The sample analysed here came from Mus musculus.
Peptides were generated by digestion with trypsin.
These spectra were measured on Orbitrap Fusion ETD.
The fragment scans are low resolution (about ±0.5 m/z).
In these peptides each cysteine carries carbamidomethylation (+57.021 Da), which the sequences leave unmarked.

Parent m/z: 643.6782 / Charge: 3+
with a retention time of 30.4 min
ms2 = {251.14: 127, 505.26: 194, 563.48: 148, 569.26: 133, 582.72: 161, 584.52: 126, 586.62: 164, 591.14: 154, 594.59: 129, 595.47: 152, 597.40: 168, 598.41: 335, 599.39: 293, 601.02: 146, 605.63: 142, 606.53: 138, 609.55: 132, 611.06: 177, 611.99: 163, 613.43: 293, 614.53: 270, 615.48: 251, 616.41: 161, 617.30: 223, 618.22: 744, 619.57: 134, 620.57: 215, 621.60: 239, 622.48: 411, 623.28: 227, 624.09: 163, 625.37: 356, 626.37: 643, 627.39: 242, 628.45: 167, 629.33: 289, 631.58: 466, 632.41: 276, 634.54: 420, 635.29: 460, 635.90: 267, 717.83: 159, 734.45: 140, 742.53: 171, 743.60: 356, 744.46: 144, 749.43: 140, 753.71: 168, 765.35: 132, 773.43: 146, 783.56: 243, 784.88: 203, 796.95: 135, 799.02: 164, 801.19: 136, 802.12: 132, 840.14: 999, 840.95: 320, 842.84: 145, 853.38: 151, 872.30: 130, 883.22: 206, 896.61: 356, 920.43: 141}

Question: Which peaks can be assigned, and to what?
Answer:
505.26 y9(2+)
598.41 y11(2+)
783.56 y14(2+)
840.14 y15(2+)
896.61 y16(2+)
251.14 b2
734.45 b6
920.43 b8
742.53 b13(2+)
799.02 b14(2+)

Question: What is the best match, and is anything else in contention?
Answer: HLLIQEADTTSHHLSVK
Confidence in the match: near certain, 99%